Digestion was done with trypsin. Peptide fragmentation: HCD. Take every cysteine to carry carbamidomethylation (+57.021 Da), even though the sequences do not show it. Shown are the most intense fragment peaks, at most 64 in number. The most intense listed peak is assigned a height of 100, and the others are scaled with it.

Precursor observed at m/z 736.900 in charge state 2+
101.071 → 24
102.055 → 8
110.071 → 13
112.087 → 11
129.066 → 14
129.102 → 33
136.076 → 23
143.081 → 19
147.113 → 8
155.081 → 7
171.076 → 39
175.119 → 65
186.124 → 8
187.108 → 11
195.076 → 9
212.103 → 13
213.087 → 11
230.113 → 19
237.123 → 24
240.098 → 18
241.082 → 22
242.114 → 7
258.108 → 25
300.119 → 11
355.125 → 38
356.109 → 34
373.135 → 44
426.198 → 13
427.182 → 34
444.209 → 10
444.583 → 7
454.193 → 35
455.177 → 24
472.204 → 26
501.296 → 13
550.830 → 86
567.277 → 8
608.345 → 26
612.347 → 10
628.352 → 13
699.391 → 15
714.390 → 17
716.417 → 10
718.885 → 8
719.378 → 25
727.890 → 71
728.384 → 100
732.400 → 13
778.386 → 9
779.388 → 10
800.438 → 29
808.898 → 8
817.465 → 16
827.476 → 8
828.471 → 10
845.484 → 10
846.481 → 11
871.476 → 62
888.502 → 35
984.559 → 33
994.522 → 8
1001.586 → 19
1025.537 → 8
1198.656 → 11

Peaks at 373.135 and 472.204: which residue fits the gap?
Measured gap 99.069 versus residue mass 99.068: a match to valine (V).

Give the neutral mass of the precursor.
Neutral mass = 2 × (m/z − 1.00728) = 1471.785 Da.

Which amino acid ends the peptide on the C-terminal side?
Arginine [R].

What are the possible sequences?
- QEDVIATANLSRR (confidence 0.99)

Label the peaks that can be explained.
m/z 175.119: y1
m/z 716.417: y6
m/z 817.465: y7
m/z 888.502: y8
m/z 1001.586: y9
m/z 501.296: y9^2+
m/z 550.830: y10^2+
m/z 608.345: y11^2+
m/z 258.108: b2
m/z 373.135: b3
m/z 472.204: b4
m/z 628.352: y5-NH3
m/z 699.391: y6-NH3
m/z 800.438: y7-NH3
m/z 871.476: y8-NH3
m/z 984.559: y9-NH3
m/z 1198.656: y11-NH3
m/z 240.098: b2-H2O
m/z 241.082: b2-NH3
m/z 355.125: b3-H2O
m/z 356.109: b3-NH3
m/z 454.193: b4-H2O
m/z 455.177: b4-NH3
m/z 567.277: b5-H2O
m/z 101.071: a1
m/z 230.113: a2
m/z 444.209: a4
m/z 727.890: parent-H2O^2+
m/z 728.384: parent-NH3^2+
m/z 102.055: immonium E
m/z 112.087: immonium R-NH3

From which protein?
Talin-1 (TLN1, Q9Y490), residues 2198 to 2210.